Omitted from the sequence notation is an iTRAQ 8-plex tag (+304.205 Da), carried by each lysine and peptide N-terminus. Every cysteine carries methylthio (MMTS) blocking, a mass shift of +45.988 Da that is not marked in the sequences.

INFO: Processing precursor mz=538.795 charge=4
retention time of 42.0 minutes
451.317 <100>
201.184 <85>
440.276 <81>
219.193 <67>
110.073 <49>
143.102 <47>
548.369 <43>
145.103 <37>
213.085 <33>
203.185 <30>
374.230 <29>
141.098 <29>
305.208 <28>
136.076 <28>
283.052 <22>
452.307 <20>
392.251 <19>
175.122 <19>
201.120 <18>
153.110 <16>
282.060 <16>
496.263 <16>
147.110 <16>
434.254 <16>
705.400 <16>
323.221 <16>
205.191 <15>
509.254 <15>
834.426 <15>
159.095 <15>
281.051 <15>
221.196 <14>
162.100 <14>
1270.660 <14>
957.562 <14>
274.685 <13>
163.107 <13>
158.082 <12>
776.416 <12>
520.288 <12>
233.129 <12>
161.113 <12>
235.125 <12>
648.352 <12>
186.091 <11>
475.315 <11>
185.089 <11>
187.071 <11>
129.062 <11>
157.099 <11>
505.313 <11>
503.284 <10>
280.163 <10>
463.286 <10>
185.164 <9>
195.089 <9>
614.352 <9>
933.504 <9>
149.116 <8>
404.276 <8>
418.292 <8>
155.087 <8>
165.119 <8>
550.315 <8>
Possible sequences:
1) RDENESPFPDIPK - 0.60
Measured neutral mass: 2151.151 Da
Peak annotations:
m/z 274.69: y2++
m/z 280.16: b2-NH3++
m/z 451.32: y1
m/z 509.25: b6-H2O++
m/z 548.37: y2

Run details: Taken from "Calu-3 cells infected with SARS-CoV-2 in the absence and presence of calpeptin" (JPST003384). Sample source (organism): Homo sapiens. Digestion enzyme: trypsin. Spectra from TripleTOF 5600.